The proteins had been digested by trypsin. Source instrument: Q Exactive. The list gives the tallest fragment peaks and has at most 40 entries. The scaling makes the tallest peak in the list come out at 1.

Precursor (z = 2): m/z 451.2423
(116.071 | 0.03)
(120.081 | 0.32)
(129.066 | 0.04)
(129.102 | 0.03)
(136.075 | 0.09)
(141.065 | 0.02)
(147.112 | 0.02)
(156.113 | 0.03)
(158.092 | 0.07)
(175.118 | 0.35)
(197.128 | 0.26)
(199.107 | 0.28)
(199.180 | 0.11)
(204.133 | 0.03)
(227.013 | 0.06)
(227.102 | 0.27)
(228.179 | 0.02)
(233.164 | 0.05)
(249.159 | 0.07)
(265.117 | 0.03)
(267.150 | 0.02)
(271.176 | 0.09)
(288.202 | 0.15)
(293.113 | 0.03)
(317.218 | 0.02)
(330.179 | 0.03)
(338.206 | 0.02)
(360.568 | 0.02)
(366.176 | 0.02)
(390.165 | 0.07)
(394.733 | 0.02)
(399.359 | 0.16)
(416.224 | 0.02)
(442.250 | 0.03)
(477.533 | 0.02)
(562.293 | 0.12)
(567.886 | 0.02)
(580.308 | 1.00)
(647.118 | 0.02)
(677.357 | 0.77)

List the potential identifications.
(pyro)-QLPEYIR 0.90

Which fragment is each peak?
mz,ion
136.075,imm(Y)
158.092,y1-17
175.118,y1
197.128,a2
199.107,int PE-28
227.102,int PE
265.117,int EY-28
271.176,y2-17
288.202,y2
293.113,int EY
330.179,y5-18^2
390.165,int PEY
562.293,y4-18
580.308,y4
677.357,y5

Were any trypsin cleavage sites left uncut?
None present.